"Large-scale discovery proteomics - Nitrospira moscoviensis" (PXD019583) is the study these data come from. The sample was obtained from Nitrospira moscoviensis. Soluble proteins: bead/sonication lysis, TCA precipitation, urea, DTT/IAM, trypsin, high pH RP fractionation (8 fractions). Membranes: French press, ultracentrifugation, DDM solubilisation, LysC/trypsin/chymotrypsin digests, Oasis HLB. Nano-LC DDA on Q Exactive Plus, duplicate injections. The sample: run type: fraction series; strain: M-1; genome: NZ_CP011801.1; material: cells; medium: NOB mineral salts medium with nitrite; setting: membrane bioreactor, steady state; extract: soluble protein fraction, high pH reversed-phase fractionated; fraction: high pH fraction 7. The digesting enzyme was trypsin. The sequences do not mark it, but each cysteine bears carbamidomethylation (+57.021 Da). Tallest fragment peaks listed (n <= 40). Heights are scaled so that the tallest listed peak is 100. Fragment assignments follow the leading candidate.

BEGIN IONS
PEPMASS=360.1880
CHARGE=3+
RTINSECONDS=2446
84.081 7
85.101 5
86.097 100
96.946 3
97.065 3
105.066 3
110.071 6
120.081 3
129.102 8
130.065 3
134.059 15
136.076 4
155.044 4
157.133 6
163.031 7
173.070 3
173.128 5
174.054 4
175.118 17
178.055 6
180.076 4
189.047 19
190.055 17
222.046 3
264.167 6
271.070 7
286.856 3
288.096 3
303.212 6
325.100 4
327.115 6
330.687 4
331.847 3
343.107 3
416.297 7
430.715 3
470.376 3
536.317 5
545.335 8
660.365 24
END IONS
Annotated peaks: 84.081: imm(K-NH3); 86.097: imm(L/I); 120.081: imm(F); 175.118: y1; 264.167: y4-H2O(2+); 303.212: y2; 330.687: y5(2+); 416.297: y3; 545.335: y4; 660.365: y5
Suggested sequence: EAAFDELKR
Assignment confidence: 99%
Alternatives: none
Formula: C47H75N13O16 | Calculated monoisotopic mass: 1077.5455 Da | Intensity explained: 52% | Bond coverage: 5 of 8 | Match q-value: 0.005 | From protein: Ribosomal protein uS12 methylthiotransferase RimO (rimO, A0A0K2G721) | Position in protein: 358-366 | Cleavage: one end was not made by the enzyme